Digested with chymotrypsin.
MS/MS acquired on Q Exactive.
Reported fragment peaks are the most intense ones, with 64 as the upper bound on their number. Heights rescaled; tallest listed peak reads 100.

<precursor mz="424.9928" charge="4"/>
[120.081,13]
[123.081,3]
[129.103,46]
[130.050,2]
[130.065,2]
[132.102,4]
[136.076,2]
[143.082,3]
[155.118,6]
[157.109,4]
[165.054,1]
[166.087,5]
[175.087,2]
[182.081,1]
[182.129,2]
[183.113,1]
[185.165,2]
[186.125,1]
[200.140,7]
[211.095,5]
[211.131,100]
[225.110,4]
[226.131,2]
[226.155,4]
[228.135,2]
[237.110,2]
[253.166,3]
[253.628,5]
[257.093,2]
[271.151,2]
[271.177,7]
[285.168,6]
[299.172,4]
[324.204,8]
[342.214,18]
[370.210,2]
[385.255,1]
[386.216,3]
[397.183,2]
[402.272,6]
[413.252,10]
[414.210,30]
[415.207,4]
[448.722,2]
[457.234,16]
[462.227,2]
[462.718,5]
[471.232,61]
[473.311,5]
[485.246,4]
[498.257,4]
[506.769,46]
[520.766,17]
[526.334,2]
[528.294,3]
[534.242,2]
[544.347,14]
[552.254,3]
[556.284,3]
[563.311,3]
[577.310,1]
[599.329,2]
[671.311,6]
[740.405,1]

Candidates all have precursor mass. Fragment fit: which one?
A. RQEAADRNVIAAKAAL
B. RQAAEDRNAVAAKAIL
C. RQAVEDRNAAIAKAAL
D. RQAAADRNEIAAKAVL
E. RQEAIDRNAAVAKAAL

Option A, RQEAADRNVIAAKAAL. For the b and y ions, the match counts are 12 for A, 6 for B, 7 for C, 2 for D and 6 for E.

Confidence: 99%
Peaks accounted for: b8^2 471.232; b3 414.210; int AAKA 342.214; b9^2 520.766; y6 544.347; int AAK 271.177; y4 402.272; b2 285.168; b6 671.311; y5 473.311; b8-NH3^2 462.718; y1 132.102; b4 485.246; a3 386.216; b5 556.284; b3-NH3 397.183; b8-H2O^2 462.227; b10^2 577.310